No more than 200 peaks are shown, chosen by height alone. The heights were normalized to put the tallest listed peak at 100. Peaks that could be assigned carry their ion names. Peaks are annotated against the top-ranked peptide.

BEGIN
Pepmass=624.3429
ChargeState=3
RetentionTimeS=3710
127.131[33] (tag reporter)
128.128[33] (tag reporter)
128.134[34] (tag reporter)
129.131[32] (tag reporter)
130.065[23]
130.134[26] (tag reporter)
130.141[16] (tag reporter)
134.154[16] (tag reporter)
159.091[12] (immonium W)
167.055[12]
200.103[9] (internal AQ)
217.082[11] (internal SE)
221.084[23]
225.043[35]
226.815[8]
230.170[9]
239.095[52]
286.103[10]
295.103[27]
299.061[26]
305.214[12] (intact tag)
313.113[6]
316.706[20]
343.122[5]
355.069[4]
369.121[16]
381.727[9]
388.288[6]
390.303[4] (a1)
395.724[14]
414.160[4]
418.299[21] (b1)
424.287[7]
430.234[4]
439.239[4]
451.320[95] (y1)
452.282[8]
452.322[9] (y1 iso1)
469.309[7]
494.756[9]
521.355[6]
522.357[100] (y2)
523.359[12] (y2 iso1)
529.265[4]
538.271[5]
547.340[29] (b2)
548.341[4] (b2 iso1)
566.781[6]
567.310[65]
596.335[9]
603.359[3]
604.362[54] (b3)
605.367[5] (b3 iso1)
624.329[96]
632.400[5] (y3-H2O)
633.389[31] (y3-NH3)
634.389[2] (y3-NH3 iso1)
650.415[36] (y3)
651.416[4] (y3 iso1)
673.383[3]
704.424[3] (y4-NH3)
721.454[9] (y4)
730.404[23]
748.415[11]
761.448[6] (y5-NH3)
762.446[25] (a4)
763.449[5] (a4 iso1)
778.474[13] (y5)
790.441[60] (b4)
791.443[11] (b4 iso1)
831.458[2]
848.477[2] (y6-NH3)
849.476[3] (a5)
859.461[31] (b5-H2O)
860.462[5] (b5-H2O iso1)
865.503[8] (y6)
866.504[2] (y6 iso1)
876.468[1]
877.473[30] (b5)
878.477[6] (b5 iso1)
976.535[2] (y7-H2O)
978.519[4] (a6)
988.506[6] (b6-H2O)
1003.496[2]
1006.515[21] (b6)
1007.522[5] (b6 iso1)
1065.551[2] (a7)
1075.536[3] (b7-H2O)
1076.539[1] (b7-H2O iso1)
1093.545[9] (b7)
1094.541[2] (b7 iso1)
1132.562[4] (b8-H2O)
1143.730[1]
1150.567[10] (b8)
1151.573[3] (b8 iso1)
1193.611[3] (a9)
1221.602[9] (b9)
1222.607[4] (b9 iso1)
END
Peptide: [TMTpro]-LEGWSESGAQAK[TMTpro]
Assignment confidence: 0.99
Modifications: a TMTpro tag on the N-terminus and a TMTpro tag on K12; Chemical formula: C70[13C]14H133N17[15N]4O26; Theoretical neutral mass: 1870.0082 Da; Error: -0.7 ppm; Share of listed intensity explained: 62%; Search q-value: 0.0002; Order not shown by the fragments: none

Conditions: The sample was digested using trypsin. For these measurements the instrument was Orbitrap Fusion Lumos.